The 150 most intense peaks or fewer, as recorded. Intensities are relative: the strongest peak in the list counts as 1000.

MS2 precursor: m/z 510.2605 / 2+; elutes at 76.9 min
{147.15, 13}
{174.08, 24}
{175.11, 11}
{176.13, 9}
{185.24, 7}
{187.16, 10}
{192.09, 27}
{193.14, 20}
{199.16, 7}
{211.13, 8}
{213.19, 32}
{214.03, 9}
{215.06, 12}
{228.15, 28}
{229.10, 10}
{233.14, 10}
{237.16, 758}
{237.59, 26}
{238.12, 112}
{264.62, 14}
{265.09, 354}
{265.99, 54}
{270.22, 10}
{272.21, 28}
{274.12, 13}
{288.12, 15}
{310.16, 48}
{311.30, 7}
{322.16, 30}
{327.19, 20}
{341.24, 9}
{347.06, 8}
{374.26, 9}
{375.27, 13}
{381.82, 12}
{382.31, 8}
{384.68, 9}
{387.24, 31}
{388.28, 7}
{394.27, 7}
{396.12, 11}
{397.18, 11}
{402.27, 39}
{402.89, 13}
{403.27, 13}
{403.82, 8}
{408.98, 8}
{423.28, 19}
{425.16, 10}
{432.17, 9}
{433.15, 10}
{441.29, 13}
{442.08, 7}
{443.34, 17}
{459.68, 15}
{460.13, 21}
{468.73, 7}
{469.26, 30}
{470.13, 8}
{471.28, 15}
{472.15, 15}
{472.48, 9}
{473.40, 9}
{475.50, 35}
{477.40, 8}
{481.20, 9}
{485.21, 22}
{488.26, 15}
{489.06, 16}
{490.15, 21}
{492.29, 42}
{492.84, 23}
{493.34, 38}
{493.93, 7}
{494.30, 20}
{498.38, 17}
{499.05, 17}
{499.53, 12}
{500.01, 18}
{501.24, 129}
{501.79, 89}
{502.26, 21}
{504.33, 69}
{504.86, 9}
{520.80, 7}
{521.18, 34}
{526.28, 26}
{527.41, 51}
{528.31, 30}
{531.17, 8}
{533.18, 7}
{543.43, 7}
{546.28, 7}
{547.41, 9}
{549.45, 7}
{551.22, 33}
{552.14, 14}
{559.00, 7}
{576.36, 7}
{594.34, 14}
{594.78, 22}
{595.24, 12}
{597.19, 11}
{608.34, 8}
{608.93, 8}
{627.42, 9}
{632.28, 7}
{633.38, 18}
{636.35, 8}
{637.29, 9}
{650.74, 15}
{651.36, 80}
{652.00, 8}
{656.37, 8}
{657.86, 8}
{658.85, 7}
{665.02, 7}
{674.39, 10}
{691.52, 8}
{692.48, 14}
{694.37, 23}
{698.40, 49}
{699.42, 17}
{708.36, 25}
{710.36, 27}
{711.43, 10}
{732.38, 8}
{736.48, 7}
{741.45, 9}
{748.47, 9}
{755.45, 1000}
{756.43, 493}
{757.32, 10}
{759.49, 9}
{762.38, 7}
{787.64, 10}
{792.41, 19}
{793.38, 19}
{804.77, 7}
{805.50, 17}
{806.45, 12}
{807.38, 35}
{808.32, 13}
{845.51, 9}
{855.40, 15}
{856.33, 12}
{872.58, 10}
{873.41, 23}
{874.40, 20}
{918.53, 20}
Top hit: TYGFQLYK (very high, 99%)
Precursor error: -5.8 ppm
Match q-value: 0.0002
Protein: Proteasome subunit alpha type (AB1Y20_010952, A0AB34IQR0)
Taxon: Prymnesium parvum
Precursor neutral mass: 1018.506 Da
Explained peaks: 310.16 = y(2) | 698.40 = y(5) | 755.45 = y(6) | 918.53 = y(7) | 265.09 = b(2) | 322.16 = b(3) | 469.26 = b(4) | 710.36 = b(6) | 873.41 = b(7) | 237.16 = a(2) | 501.24 = parent-H2O 2+ | 470.13 = b(4) M+1 | 699.42 = y(5) M+1 | 711.43 = b(6) M+1 | 756.43 = y(6) M+1

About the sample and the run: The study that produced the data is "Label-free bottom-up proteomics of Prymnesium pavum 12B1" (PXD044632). This one is from Prymnesium parvum. Digest: trypsin. The peptide ions were fragmented by CID; the mass spectrometer was Orbitrap Fusion. Expect fragment mass errors of up to 0.5 m/z.